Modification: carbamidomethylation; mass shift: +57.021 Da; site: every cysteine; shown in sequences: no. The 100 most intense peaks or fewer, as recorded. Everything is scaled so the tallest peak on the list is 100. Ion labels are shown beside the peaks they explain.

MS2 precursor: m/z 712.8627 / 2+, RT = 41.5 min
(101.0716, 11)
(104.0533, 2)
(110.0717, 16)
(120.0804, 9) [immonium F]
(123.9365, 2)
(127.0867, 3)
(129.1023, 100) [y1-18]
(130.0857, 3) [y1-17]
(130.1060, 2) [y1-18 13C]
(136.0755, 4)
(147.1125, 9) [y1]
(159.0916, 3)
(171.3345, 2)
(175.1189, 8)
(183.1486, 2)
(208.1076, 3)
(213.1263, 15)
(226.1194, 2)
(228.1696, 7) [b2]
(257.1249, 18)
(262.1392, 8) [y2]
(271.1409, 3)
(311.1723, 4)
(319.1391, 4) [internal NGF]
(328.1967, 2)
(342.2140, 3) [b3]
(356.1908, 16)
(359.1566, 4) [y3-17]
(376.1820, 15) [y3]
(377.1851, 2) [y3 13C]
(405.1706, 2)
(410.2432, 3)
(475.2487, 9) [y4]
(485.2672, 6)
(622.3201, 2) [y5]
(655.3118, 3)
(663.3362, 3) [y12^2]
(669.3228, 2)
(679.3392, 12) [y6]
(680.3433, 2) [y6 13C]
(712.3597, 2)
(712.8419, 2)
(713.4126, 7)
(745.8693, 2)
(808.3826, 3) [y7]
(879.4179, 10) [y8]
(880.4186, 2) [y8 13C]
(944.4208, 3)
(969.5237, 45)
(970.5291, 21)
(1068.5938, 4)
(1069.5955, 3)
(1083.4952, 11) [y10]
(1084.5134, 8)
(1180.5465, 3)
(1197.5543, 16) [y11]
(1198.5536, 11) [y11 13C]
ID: VKNGFAEGFVNDK
ID confidence: 99%
Could also be: none close
Modified residues: none; Elemental formula: C64H97N17O20; Calculated monoisotopic mass: 1423.7096 Da; Explained intensity: 52%; Backbone bonds with an ion: 11 of 12; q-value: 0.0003; Precursor neutral mass: 1423.711 Da

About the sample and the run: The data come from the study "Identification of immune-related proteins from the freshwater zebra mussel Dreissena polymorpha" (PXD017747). The sample under study is from Dreissena polymorpha. Proteins were proteolysed with trypsin. Data acquired on Q Exactive HF.